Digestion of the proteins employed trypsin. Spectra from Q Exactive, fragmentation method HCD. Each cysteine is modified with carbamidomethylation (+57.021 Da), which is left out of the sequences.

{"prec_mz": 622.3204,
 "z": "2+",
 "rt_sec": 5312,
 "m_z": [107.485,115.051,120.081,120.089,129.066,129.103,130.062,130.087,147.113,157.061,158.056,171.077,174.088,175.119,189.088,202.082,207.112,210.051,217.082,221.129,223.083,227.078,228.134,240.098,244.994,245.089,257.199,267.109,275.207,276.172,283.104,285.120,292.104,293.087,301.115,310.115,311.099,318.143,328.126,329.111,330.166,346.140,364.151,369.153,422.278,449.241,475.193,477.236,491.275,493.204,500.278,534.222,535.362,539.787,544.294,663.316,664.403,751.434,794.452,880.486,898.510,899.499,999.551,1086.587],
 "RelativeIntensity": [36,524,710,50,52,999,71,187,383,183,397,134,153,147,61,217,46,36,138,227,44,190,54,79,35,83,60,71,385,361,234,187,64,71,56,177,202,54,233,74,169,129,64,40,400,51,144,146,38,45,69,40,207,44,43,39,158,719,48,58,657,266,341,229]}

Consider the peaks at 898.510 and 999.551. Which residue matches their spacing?
The gap equals 101.041 and corresponds to threonine (T), which has a residue mass of 101.048.

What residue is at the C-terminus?
That is lysine (K).

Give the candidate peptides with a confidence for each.
(+43.01)-NSTFSEIFKK
Confidence in the match: strong
Close rivals: -

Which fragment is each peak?
immonium F = 120.081 | y1-H2O+ = 129.103 | a1+ = 130.062 | y1-NH3+ = 130.087 | y1+ = 147.113 | b1+ = 158.056 | ST-H2O internal = 171.077 | ST internal = 189.088 | SE internal = 217.082 | b2-H2O+ = 227.078 | b2+ = 245.089 | y2-H2O+ = 257.199 | y2+ = 275.207 | FK internal = 276.172 | a3+ = 318.143 | b3-H2O+ = 328.126 | b3-NH3+ = 329.111 | SEI internal = 330.166 | b3+ = 346.140 | FSE internal = 364.151 | y3+ = 422.278 | b4-H2O+ = 475.193 | FSEI internal = 477.236 | y8-H2O++ = 491.275 | b4+ = 493.204 | y8++ = 500.278 | y4+ = 535.362 | y5+ = 664.403 | y6+ = 751.434 | y7-H2O+ = 880.486 | y7+ = 898.510 | y8+ = 999.551 | y9+ = 1086.587